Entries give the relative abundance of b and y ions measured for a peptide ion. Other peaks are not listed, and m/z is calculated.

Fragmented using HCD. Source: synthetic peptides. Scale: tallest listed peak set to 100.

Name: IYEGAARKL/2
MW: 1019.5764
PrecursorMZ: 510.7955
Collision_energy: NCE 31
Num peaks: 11
132.102 2 y1
277.155 21 b2
308.200 2 y6++
372.722 5 y7++
406.197 2 b3
454.253 26 y8++
487.335 7 y4
558.372 4 y5
615.394 55 y6
744.436 100 y7
907.500 39 y8

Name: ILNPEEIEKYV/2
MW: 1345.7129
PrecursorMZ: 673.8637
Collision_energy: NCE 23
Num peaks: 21
118.086 4 y1
227.175 49 b2
281.150 18 y2
341.218 51 b3
409.245 7 y3
503.758 14 y8++
538.287 7 y4
560.780 41 y9++
615.324 11 b10++
617.322 5 y10++
651.371 7 y5
696.356 6 b6
780.414 5 y6
809.440 5 b7
909.456 4 y7
938.483 11 b8
1006.509 100 y8
1066.578 13 b9
1120.552 68 y9
1229.641 4 b10
1233.636 9 y10

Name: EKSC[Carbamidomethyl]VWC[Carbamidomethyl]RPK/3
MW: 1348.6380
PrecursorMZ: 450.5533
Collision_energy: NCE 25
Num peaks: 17
147.113 3 y1
244.166 7 y2
258.145 2 b2
280.652 6 y4++
373.692 21 y5++
400.267 11 y3
423.226 7 y6++
503.241 11 y7++
505.208 4 b4
546.758 100 y8++
553.747 3 b8++
560.297 68 y4
602.273 9 b9++
604.276 4 b5
610.805 10 y9++
746.377 34 y5
845.445 4 y6

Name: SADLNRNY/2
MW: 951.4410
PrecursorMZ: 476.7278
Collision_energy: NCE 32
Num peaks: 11
159.076 43 b2
182.081 9 y1
274.103 29 b3
296.124 2 y2
452.225 7 y3
566.268 47 y4
657.331 4 b6
679.352 45 y5
771.374 5 b7
794.379 100 y6
865.416 7 y7

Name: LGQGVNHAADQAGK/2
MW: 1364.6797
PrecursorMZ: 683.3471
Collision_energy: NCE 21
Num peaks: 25
147.113 10 y1
204.134 35 y2
275.171 26 y3
299.171 18 b3
403.230 100 y4
455.261 27 b5
518.257 23 y5
534.265 37 y11++
569.304 17 b6
589.294 34 y6
598.294 56 y12++
610.294 7 b13++
626.805 62 y13++
660.331 41 y7
706.363 27 b7
777.400 19 b8
797.390 37 y8
848.437 19 b9
911.433 73 y9
963.464 94 b10
1010.501 7 y10
1067.523 19 y11
1091.523 23 b11
1162.560 38 b12
1219.581 17 b13

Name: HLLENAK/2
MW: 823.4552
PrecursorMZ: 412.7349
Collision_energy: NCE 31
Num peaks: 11
147.113 88 y1
218.150 20 y2
251.150 100 b2
332.193 31 y3
364.234 6 b3
461.235 30 y4
493.277 38 b4
574.320 81 y5
607.320 35 b5
678.357 22 b6
687.404 63 y6

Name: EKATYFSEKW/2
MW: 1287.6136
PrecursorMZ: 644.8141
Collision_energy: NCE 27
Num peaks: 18
205.097 35 y1
258.145 18 b2
329.182 30 b3
333.192 33 y2
430.230 8 b4
462.235 7 y3
542.769 12 b9++
549.267 30 y4
580.293 26 y9++
593.293 7 b5
696.335 39 y5
740.361 6 b6
827.393 13 b7
859.398 35 y6
956.436 22 b8
960.446 50 y7
1031.483 100 y8
1084.531 24 b9

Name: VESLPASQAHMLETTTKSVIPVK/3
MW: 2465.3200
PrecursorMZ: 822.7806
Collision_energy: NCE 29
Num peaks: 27
147.113 7 y1
229.118 37 b2
316.150 40 b3
343.234 36 y3
429.234 3 b4
456.318 4 y4
537.332 1 y10++
642.419 4 y6
723.915 1 y13++
770.513 2 y7
827.963 3 y15++
871.561 2 y8
883.452 2 b9
891.993 2 y16++
935.509 8 y17++
971.027 4 y18++
972.609 1 y9
1019.554 100 y19++
1062.554 2 b20++
1073.656 2 y10
1076.096 3 y20++
1119.612 24 y21++
1184.133 4 y22++
1202.699 3 y11
1315.783 4 y12
1446.824 3 y13
1583.883 3 y14

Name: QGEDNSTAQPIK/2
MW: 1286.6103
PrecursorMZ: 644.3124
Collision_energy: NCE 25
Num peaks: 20
147.113 23 y1
186.087 8 b2
260.197 4 y2
315.130 9 b3
357.250 100 y3
429.738 1 y8++
430.157 5 b4
485.308 13 y4
544.200 2 b5
551.772 2 y10++
556.345 17 y5
657.393 24 y6
744.425 33 y7
803.317 3 b8
858.468 18 y8
931.375 9 b9
973.495 19 y9
1102.537 8 y10
1141.512 3 b11
1159.559 9 y11

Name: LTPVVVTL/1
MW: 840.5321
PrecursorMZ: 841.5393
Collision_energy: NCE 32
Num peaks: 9
215.139 27 b2
233.150 38 y2
312.192 15 b3
332.218 12 y3
411.260 81 b4
431.286 10 y4
510.329 100 b5
609.397 48 b6
627.408 58 y6

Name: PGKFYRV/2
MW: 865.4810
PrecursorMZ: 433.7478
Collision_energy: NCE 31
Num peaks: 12
118.086 3 y1
155.081 9 b2
274.187 3 y2
283.176 5 b3
356.711 6 y5++
385.221 10 y6++
430.245 3 b4
437.251 16 y3
584.319 60 y4
593.308 2 b5
712.414 23 y5
769.436 100 y6